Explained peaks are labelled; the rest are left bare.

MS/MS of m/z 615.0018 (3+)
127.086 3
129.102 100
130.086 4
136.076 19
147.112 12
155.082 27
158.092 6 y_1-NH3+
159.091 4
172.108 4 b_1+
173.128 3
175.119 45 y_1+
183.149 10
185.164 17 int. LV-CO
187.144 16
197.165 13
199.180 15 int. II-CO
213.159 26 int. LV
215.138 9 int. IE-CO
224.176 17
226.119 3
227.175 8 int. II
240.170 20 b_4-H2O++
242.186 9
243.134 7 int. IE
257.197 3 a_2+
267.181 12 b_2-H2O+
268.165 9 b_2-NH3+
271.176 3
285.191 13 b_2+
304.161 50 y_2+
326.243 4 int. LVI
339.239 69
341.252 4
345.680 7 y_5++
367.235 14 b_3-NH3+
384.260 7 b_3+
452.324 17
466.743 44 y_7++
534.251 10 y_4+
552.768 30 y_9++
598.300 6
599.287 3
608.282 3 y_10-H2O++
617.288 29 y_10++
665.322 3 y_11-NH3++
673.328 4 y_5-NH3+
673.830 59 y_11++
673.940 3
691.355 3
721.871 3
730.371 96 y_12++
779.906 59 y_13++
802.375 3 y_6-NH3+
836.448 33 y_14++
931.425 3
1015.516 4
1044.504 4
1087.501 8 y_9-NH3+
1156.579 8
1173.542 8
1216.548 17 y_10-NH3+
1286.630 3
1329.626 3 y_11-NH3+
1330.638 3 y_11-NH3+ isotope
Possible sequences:
- (carb)-KLVIIEGDLERTEER: 0.99
PTMs: carbamylation on the N-terminus | Theoretical neutral mass: 1841.9847 Da | Mass error: -0.6 ppm | Bonds covered: 11 of 14 | Source protein: Tropomyosin alpha-3 chain (TPM3, P06753) | Residues whose order the peaks leave open: G7-D8, L9-E10, T12-E13

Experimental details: Taxon: Homo sapiens. Conditions of this sample: material: lung tissue; clinical group: lung squamous cell carcinoma tumor; method: label-free LC-MS/MS, Q Exactive, basic reversed-phase fractionation; fraction: bRPLC fraction 08. Peptides were generated by digestion with trypsin. Dissociation method: HCD.